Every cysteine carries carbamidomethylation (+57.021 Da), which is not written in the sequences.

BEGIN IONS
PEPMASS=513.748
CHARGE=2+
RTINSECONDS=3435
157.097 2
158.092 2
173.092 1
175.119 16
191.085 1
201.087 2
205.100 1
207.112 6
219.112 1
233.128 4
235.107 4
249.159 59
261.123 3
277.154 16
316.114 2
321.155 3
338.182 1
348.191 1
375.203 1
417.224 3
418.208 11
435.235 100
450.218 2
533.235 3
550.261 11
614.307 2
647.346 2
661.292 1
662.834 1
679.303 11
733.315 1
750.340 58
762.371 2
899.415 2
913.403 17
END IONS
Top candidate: LYAEDPYR
Chance of being right: 99%
Formula: C47H67N11O15 | Theoretical neutral mass: 1025.4818 Da | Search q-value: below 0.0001 | Organism: Ruegeria pomeroyi | Order not fixed by the main ion series: none
Fragment matches:
158.092 → y1-NH3
173.092 → AE-CO internal
175.119 → y1
201.087 → AE internal
207.112 → YA-CO internal
233.128 → PY-CO internal
235.107 → YA internal
249.159 → a2
261.123 → PY internal
277.154 → b2
316.114 → AED internal
321.155 → y2-NH3
338.182 → y2
348.191 → b3
417.224 → y3-H2O
418.208 → y3-NH3
435.235 → y3
533.235 → y4-NH3
550.261 → y4
661.292 → y5-H2O
679.303 → y5
733.315 → y6-NH3
750.340 → y6
913.403 → y7

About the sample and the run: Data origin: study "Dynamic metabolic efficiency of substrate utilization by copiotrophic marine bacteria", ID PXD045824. The study covers Alteromonas macleodii and Ruegeria pomeroyi DSS-3. Sample details: strain: DSS-3; material: cells; medium: acetate. Peptides were generated by digestion with trypsin. Measured on Orbitrap Fusion.